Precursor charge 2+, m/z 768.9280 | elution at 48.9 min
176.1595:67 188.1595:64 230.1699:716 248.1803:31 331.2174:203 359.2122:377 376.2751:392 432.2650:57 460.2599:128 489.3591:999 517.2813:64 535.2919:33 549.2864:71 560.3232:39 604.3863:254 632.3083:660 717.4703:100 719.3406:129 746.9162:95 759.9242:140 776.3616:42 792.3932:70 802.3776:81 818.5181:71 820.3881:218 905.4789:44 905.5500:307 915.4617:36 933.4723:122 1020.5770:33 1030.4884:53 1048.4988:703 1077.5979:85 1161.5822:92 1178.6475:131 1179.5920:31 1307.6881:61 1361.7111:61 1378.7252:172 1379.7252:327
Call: [TMT6plex]-ETGDSTIDLK[TMT6plex]
Estimated probability: 0.99
Runners-up: none
Molecular formula: C60[13C]8H115N13[15N]2O24
Precursor mass error: -2.2 ppm
Neutral mass: 1535.841 Da
Order not shown by the fragments: none
Fragment assignments:
230.1699 tag ion
331.2174 a1
359.2122 b1
376.2751 y1
432.2650 a2
460.2599 b2
489.3591 y2
517.2813 b3
604.3863 y3
632.3083 b4
717.4703 y4
719.3406 b5
759.9242 prec-H2O²⁺
792.3932 a6
802.3776 b6-H2O
818.5181 y5
820.3881 b6
905.4789 a7
905.5500 y6
915.4617 b7-H2O
933.4723 b7
1020.5770 y7
1030.4884 b8-H2O
1048.4988 b8
1077.5979 y8
1161.5822 b9
1178.6475 y9

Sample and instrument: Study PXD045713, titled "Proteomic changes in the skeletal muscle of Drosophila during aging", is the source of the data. The biological material was derived from Drosophila melanogaster. Experimental condition: run type: fraction series; strain: w1118; material: thorax (skeletal muscle), male; mixed conditions: age 1 week and 8 weeks; fraction: 2. Protein digestion was performed with trypsin. Fragmentation: HCD; instrument: Orbitrap Fusion.